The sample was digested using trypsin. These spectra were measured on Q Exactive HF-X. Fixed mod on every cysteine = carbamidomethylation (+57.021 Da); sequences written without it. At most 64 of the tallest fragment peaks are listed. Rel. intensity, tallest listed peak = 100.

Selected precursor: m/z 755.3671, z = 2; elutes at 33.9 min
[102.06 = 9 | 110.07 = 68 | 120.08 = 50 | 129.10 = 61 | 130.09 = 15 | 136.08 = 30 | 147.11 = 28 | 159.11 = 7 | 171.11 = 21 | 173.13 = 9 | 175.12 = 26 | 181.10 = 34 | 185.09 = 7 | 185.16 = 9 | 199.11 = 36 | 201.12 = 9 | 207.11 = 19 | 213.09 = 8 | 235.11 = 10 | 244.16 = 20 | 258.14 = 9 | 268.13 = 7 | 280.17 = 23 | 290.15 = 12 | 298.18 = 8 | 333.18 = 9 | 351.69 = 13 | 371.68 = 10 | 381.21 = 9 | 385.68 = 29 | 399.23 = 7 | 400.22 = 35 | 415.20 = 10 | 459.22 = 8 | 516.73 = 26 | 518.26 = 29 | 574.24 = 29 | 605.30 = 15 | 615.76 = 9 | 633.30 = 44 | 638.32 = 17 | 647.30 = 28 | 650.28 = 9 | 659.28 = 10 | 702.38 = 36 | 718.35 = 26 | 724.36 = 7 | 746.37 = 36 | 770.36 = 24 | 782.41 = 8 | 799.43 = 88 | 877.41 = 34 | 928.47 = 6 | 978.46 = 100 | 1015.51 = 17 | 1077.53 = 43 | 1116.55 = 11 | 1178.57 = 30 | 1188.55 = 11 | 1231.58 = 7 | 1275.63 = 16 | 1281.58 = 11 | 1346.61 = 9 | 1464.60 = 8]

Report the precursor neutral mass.
Neutral mass = 2 × (m/z − 1.00728) = 1508.720 Da.

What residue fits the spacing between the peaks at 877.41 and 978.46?
The step is 101.05; threonine (T) has residue mass 101.05 and matches it.

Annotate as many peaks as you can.
  102.06 E immonium
  120.08 F immonium
  129.10 y1-18
  130.09 y1-17
  147.11 y1
  207.11 a2
  235.11 b2
  258.14 y2-18
  280.17 int(PTV-18)
  298.18 int(PTV)
  333.18 y3
  399.23 int(PTVT)
  415.20 b4-18
  518.26 y5
  638.32 y12^2
  647.30 y6
  746.37 y7
  877.41 y8
  978.46 y9
  1077.53 y10
  1178.57 y11
  1275.63 y12
  1346.61 b13-17

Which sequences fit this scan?
FSPTVTMVEGQGEK - confident, 99%

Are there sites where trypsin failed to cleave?
Zero.